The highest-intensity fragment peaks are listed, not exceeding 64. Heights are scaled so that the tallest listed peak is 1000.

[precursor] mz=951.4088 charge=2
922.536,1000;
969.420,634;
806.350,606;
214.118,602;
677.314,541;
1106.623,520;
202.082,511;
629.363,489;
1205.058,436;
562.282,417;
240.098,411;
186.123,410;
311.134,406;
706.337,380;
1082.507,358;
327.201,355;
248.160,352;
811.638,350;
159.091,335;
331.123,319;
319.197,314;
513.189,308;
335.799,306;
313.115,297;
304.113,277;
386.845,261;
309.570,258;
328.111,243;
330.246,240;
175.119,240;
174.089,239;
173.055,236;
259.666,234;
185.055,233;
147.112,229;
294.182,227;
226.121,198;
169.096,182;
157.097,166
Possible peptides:
1. NSETSDWLYEDGADATK, 99%
Mods: none | Molecular formula: C80H116N20O34 | Precursor error: +3.6 ppm | Intensity explained: 40% | Backbone bonds with an ion: 10 of 16 | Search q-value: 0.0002 | Species: Madurella mycetomatis | Precursor neutral mass: 1900.803 Da | Order not shown by the fragments: N1-S2, T4-W7, G12-D14
Fragment assignments: [(147.112, "y(1)"), (159.091, "W immonium"), (174.089, "a(2)"), (185.055, "b(2)-17"), (202.082, "b(2)"), (248.160, "y(2)"), (304.113, "int. TSD"), (313.115, "b(3)-18"), (319.197, "y(3)"), (331.123, "b(3)"), (562.282, "y(6)"), (677.314, "y(7)"), (806.350, "y(8)"), (969.420, "y(9)"), (1082.507, "y(10)")]

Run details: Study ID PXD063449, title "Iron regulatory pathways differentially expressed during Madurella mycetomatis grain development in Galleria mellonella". The sample is from Madurella mycetomatis. Sample conditions: strain: MM55; material: mycelia; treatment: iron limitation; time: 7 days; medium: iron-deplete yeast nitrogen base with glucose and glutamine, pH 6.5; extract: SDS lysate, FASP tryptic digest. Digest: trypsin. Acquired on Q Exactive with HCD.